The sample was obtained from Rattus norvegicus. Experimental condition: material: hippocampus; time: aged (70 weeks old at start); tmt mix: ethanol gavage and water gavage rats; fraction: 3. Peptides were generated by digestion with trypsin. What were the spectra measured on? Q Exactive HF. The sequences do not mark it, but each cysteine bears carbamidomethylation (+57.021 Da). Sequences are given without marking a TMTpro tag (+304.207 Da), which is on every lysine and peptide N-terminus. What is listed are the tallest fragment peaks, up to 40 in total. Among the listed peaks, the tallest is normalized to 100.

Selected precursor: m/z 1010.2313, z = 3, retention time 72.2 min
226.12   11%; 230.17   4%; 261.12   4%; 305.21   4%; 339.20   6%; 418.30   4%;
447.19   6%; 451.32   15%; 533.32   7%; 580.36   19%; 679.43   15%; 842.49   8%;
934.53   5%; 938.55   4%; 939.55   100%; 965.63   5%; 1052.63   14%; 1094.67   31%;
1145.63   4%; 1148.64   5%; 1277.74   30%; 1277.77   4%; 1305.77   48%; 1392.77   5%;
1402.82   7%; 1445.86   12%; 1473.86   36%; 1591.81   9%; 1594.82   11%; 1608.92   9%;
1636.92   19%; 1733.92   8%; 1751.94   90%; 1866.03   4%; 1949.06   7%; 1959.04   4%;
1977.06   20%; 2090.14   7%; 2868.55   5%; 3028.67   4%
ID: LDKEPNPAYDPQLPYVEK (confidence 0.99)
Modifications: only the fixed ones; Chemical formula: C121[13C]21H221N25[15N]6O40; Intensity explained: 92%; Backbone bonds with an ion: 15 of 17; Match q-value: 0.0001; Protein's organism: Rattus norvegicus; Measured neutral mass: 3027.672 Da
What each peak is: {"internal PQ": 226.12, "internal PY": 261.12, "tag ion": 305.21, "internal PQL": 339.20, "b1": 418.30, "internal PAYD": 447.19, "y1": 451.32, "b2": 533.32, "y2": 580.36, "y3": 679.43, "y4": 842.49, "y5": 939.55, "b3": 965.63, "y6": 1052.63, "b4": 1094.67, "y8": 1277.74, "a6": 1277.77, "b6": 1305.77, "y9": 1392.77, "b7": 1402.82, "a8": 1445.86, "b8": 1473.86, "a9": 1608.92, "b9": 1636.92, "b10-H2O": 1733.92, "b10": 1751.94, "a12": 1949.06, "b12-H2O": 1959.04, "b12": 1977.06, "b13": 2090.14, "parent": 3028.67}